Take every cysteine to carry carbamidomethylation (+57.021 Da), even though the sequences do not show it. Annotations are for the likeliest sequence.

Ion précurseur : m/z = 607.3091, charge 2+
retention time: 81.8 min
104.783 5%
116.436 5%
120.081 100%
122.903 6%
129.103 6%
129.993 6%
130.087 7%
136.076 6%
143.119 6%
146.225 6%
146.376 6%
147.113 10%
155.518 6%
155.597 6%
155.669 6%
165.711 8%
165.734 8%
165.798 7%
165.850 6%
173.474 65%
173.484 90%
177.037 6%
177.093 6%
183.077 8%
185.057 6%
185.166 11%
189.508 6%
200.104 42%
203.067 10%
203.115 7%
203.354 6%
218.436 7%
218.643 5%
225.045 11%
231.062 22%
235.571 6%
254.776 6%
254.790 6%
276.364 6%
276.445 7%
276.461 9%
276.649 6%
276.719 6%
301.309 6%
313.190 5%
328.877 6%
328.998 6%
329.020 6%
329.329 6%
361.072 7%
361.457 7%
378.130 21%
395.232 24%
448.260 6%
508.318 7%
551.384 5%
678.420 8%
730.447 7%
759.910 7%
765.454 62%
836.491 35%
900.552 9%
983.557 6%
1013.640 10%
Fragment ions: 147.113 = y1, 395.232 = y3, 508.318 = y4, 678.420 = y6, 765.454 = y7, 836.491 = y8, 983.557 = y9, 231.062 = b2, 378.130 = b3, 129.103 = y1-H2O, 130.087 = y1-NH3, 203.067 = a2, 120.081 = imm. F
Putative peptide: DDFASAVLTFK (0.99)
Elemental formula: C56H84N12O18 | Calculated monoisotopic mass: 1212.6027 Da | Mass error: +0.8 ppm | Explained intensity: 38% | Species: Nitratidesulfovibrio vulgaris
Further peaks fit a co-eluting peptide: AQLGILKDNIK (2+, m/z 606.87): 200.104 = b2, 313.190 = b3, 730.447 = y6, 900.552 = y8, 1013.640 = y9

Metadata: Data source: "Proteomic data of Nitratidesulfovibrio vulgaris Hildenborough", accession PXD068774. This one is from Nitratidesulfovibrio vulgaris str. Hildenborough. Conditions of this sample: strain: Hildenborough DSM 644; material: whole cell pellet; treatment: no sulfamethoxazole; dose: 0 µM; medium: hydrogen, acetate, sulfate; time: day 31, late stationary phase; extract: tryptic digest of crude extract. Proteins were cut into peptides with trypsin. Mass spectrometer: Orbitrap Fusion. Fragmentation method: HCD.